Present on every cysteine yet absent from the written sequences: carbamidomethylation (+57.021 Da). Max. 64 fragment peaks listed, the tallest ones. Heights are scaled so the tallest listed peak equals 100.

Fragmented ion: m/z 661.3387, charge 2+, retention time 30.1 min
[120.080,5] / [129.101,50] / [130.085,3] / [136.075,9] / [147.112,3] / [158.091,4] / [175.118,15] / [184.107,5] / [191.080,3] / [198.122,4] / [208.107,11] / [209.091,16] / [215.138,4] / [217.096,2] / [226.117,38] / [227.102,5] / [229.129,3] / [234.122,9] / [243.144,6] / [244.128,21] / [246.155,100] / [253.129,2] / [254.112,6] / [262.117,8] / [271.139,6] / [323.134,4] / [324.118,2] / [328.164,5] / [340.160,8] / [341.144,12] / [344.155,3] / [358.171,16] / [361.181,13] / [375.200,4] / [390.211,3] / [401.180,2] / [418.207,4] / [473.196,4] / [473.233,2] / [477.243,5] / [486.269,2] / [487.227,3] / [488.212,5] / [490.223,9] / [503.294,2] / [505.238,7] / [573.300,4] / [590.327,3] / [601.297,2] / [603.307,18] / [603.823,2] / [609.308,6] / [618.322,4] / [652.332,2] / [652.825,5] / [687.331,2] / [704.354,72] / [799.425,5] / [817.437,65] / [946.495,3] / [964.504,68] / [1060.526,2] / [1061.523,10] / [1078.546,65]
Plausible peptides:
  DKNFLTIEDAR (confidence 99%)
Modifications: none
Elemental formula: C57H92N16O20
Calculated mass: 1320.6674 Da
Precursor error: -3.4 ppm
Bonds covered: 10 of 10
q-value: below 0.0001
Neutral mass: 1320.663 Da
Residues whose order the peaks leave open: none
Peak annotations: 120.08 imm. F | 158.09 y(1)-NH3 | 175.12 y(1) | 215.14 int LT | 226.12 b(2)-H2O | 227.10 b(2)-NH3 | 229.13 y(2)-NH3 | 234.12 int NF-CO | 243.14 int KN | 244.13 b(2) | 246.16 y(2) | 262.12 int NF | 340.16 b(3)-H2O | 341.14 b(3)-NH3 | 344.16 y(3)-NH3 | 358.17 b(3) | 361.18 y(3) | 375.20 int NFL | 390.21 int KNF | 473.20 y(4)-NH3 | 477.24 a(4) | 487.23 b(4)-H2O | 488.21 b(4)-NH3 | 490.22 y(4) | 503.29 int KNFL | 505.24 b(4) | 590.33 a(5) | 601.30 b(5)-NH3 | 603.31 y(5) | 603.82 y(10)^2 | 618.32 b(5) | 652.33 p-H2O^2 | 652.83 p-NH3^2 | 687.33 y(6)-NH3 | 704.35 y(6) | 799.43 y(7)-H2O | 817.44 y(7) | 946.50 y(8)-H2O | 964.50 y(8) | 1061.52 y(9)-NH3 | 1078.55 y(9)

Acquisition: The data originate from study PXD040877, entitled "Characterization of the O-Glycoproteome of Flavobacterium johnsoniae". Species of origin: Flavobacterium johnsoniae UW101. The sample: strain: UW101; material: soluble fraction; extract: SDS-PAGE gel bands, trypsin digest. The enzyme used for digestion was trypsin. Source instrument: Orbitrap Fusion Lumos.